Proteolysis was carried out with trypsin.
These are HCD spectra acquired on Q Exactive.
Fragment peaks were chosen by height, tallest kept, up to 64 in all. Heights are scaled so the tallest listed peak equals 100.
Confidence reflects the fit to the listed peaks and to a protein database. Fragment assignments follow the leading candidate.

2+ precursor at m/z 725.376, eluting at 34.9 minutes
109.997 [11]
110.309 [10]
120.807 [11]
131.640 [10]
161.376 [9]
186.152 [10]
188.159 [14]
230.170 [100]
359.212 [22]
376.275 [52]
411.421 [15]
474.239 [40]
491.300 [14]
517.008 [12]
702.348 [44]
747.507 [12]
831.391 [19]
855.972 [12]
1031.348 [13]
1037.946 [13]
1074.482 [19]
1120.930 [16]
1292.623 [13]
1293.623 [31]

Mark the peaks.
{"y_1+": 376.28, "y_2+": 491.30, "b_1+": 359.21, "b_2+": 474.24, "b_4+": 702.35, "b_5+": 831.39, "b_7+": 1074.48, "intact tag": 230.17}

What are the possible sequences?
- [TMT6plex]-EDLDEQDK[TMT6plex] - 0.99

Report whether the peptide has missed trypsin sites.
No.

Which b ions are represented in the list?
b1, b2, b4, b5 and b7.

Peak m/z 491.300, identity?
Assignment for m/z 491.300: y_2+, i.e. the last 2 residues (DK), charge 1+.